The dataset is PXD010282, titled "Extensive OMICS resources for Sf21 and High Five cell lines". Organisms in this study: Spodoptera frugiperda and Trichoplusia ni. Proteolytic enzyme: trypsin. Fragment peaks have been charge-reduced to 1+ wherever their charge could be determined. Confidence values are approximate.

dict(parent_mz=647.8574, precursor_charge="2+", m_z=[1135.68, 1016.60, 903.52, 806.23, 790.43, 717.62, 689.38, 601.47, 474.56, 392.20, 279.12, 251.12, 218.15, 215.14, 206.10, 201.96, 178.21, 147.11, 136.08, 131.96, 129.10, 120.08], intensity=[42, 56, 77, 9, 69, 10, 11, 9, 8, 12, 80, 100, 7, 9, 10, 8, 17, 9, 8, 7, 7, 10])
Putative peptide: MFLLTNLSEVK, very high, 99%
Mods: none
Calculated mass: 1293.7003 Da
Cleavages seen: 5 of 10
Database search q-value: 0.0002
Source protein: Prefoldin subunit 1 (LOC113495979, A0A7E5VR98)
Protein positions: 67-77
Taxon: Trichoplusia ni
Stretches of unproven order: M1-F2, N6-V10
Fragment assignments: 120.08 imm. F, 129.10 y1-H2O, 147.11 y1, 215.14 LT internal, 251.12 a2, 279.12 b2, 392.20 b3, 689.38 y6, 790.43 y7, 903.52 y8, 1016.60 y9